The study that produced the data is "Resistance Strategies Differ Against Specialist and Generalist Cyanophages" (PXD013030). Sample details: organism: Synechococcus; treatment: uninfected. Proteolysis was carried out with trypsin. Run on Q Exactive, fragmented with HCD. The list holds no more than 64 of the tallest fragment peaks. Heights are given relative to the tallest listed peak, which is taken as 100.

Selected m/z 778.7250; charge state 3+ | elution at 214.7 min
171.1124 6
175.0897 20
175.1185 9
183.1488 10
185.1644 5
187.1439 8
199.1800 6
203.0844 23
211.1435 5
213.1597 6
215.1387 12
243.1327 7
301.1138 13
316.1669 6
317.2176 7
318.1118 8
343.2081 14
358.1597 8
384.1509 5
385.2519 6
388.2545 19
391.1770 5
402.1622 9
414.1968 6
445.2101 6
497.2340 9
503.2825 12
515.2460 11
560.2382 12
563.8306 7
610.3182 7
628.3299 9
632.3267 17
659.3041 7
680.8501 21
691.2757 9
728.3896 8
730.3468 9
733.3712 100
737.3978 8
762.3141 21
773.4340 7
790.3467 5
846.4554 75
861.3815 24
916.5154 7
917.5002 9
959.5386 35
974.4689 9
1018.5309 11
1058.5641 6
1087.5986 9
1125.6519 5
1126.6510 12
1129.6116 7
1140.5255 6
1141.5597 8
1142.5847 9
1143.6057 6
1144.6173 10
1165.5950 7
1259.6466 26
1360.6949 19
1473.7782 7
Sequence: AMLEDMAVLTN[+0.9840]GQLITEDAGLK, almost certain, 99%
Modifications: deamidation on N11 | Molecular formula: C99H168N24O36S2 | Mass error: +1.6 ppm | Explained intensity: 73% | Bond coverage: 18 of 21 | Precursor neutral mass: 2333.153 Da | Stretches of unproven order: A1-M2, G20-K22
Annotation: [(317.2176, "y3"), (388.2545, "y4"), (503.2825, "y5"), (632.3267, "y6"), (733.3712, "y7"), (846.4554, "y8"), (959.5386, "y9"), (1087.5986, "y10"), (1144.6173, "y11"), (1259.6466, "y12"), (1360.6949, "y13"), (680.8501, "y13 2+"), (1473.7782, "y14"), (737.3978, "y14 2+"), (203.0844, "b2"), (316.1669, "b3"), (445.2101, "b4"), (560.2382, "b5"), (691.2757, "b6"), (762.3141, "b7"), (861.3815, "b8"), (974.4689, "b9"), (728.3896, "y14-H2O 2+"), (175.0897, "a2"), (171.1124, "int AV"), (185.1644, "int VL-CO"), (187.1439, "int LT-CO"), (213.1597, "int VL"), (215.1387, "int LT"), (243.1327, "int LE"), (301.1138, "int N[+0.9840]GQ"), (318.1118, "int DMA"), (358.1597, "int LED"), (402.1622, "int TN[+0.9840]GQ"), (414.1968, "int N[+0.9840]GQL")]